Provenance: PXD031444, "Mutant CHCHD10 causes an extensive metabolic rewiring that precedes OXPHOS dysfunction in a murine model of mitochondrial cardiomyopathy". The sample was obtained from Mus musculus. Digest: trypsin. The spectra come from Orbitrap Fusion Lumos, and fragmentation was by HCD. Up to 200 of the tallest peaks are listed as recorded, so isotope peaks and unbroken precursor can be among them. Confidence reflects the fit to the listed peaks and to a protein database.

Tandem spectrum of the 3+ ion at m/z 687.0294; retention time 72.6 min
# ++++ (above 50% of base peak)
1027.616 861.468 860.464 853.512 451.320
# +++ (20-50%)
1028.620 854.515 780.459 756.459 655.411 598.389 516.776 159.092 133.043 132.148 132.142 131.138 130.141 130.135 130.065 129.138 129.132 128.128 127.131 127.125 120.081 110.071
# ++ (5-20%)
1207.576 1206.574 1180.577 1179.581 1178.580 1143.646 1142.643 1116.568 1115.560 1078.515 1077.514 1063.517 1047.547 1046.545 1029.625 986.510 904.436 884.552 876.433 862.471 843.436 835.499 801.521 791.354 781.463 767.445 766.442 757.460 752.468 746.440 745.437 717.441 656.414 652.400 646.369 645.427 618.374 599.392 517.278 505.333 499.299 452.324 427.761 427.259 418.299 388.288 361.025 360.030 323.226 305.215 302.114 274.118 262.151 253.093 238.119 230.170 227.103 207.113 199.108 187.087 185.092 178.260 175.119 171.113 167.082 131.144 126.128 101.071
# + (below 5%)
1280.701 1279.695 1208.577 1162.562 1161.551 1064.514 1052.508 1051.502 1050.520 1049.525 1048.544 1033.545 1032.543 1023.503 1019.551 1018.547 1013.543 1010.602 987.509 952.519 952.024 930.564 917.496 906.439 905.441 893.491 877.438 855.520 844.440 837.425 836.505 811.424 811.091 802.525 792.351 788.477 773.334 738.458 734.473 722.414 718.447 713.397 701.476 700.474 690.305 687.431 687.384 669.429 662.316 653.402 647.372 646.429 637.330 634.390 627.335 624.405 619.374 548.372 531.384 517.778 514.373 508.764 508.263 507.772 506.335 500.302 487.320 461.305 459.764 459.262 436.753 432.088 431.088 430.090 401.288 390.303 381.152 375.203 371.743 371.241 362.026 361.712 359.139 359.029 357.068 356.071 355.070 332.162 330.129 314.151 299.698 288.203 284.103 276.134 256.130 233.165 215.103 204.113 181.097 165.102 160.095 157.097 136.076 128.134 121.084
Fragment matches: Imm-Q 101.071, Imm-F 120.081, Imm-F 13C 121.084, reporter 126.128, reporter 127.125, reporter 127.131, reporter 128.128, reporter 128.134, reporter 129.132, reporter 129.138, reporter 130.135, reporter 130.141, reporter 131.138, reporter 131.144, reporter 132.142, reporter 132.148, Imm-C(cam) 133.043, Imm-W 159.092, Imm-W 13C 160.095, internal-PT-CO 171.113, internal-PT-H2O 181.097, internal-PT 199.108, internal-VD 215.103, internal-PTG-H2O 238.119, internal-PTG 256.130, internal-DW-CO 274.118, internal-QF 276.134, y2++ 299.698, internal-DW 302.114, whole tag 305.215, internal-C[+57.0215]PT 359.139, b3 371.241, internal-QFV 375.203, y5++ 427.259, y5++ 13C 427.761, y1 451.320, y1 13C 452.324, b4 499.299, b4 13C 500.302, y2 598.389, y2 13C 599.392, a5 618.374, a5 13C 619.374, b5 646.369, b5 13C 647.372, y3 655.411, y3 13C 656.414, a6 717.441, a6 13C 718.447, b6 745.437, b6 13C 746.440, y4 756.459, y4 13C 757.460, y5-H2O 835.499, y5-H2O 13C 836.505, b7-NH3 843.436, b7-NH3 13C 844.440, y5 853.512, y5 13C 854.515, y5 13C2 855.520, b7 860.464, b7 13C 861.468, b7 13C2 862.471, y6 1013.543, a8 1018.547, a8 13C 1019.551, b8 1046.545, b8 13C 1047.547, b8 13C2 1048.544, a9 1178.580, a9 13C 1179.581, a9 13C2 1180.577, b9 1206.574, b9 13C 1207.576, b9 13C2 1208.577
Assignment: RTIQFVDWC[+57.0215]PTGFK[+304.2071], 99%
Modified residues: carbamidomethylation on C9 and a TMTpro tag on K14
Chemical formula: C89[13C]7H144N22[15N]2O24S
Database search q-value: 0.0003
Residues whose order the peaks leave open: R1-I3